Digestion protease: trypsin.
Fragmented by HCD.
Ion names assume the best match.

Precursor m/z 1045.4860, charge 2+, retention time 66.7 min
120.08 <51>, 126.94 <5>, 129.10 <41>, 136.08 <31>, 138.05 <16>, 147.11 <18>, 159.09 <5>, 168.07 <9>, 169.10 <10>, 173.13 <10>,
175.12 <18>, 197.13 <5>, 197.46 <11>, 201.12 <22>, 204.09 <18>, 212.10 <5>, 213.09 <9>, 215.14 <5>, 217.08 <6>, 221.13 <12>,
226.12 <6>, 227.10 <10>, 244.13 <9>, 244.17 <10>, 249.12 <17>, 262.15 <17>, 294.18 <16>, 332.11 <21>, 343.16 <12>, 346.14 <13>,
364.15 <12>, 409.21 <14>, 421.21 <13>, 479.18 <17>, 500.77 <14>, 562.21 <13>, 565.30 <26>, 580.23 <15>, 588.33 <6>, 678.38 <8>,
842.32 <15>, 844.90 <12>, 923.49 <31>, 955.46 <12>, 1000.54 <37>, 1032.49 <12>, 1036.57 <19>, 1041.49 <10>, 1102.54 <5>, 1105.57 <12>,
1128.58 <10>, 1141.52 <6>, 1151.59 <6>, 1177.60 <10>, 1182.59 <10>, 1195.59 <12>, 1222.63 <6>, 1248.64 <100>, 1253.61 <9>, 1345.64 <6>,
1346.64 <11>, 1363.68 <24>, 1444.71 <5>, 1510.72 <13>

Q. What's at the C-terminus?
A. K (lysine).

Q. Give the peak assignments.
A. y1 (147.11), y2 (294.18), y3 (409.21), y5 (565.30), y6 (678.38), y9 (923.49), y10 (1036.57), y11 (1151.59), y12 (1248.64), y13 (1363.68), b2 (249.12), b3 (364.15), b4 (479.18), b5 (580.23), b7 (842.32), y1-18 (129.10), y13-17 (1346.64), b3-18 (346.14), b5-18 (562.21), a2 (221.13), TI-18 internal (197.13), DP internal (213.09), TI internal (215.14), TD internal (217.08), TDD internal (332.11), imm F (120.08)

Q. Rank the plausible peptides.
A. FTDDTFDPDIGSTIGVDFK
Certainty: almost certain, 99%

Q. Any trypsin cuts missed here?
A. Missed sites: 0.

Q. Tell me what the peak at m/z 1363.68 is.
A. Peak at m/z 1363.68, assigned y13: the last 13 residues (DPDIGSTIGVDFK), charge 1+.

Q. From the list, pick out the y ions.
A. y1, y2, y3, y5, y6, y9, y10, y11, y12 and y13.

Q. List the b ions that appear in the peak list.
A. b2, b3, b4, b5 and b7.